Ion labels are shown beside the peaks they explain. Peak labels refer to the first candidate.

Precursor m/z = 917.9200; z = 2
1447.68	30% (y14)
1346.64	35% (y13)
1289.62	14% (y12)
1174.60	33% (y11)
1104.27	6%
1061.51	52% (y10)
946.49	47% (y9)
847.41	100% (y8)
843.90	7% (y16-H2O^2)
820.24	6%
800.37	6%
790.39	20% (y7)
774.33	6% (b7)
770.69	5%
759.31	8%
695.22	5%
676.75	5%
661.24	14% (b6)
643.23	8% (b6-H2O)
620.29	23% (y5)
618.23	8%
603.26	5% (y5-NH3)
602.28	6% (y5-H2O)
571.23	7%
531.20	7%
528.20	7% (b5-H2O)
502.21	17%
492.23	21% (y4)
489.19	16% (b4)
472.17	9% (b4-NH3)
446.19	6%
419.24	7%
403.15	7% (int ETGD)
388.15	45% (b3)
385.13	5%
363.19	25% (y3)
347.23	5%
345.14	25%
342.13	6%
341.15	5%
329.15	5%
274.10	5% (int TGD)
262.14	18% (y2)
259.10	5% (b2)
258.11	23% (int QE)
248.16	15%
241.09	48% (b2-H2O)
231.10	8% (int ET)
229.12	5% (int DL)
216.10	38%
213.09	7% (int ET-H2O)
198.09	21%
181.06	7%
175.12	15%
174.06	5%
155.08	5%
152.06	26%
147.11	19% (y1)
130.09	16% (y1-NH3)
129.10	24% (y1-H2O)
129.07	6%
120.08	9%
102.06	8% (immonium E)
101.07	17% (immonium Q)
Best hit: (carb)-SQETGDLDVGGLQETDK [confident, 99%]
Chemical formula: C73H119N21O34; Mass error: +1.4 ppm; Share of listed intensity explained: 72%; Protein's organism: Homo sapiens; Precursor neutral mass: 1833.825 Da; Residues whose order the peaks leave open: S1-Q2, G11-L12

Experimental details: Sample source (organism): Homo sapiens. The proteins were cleaved with trypsin. Spectra were acquired by HCD fragmentation.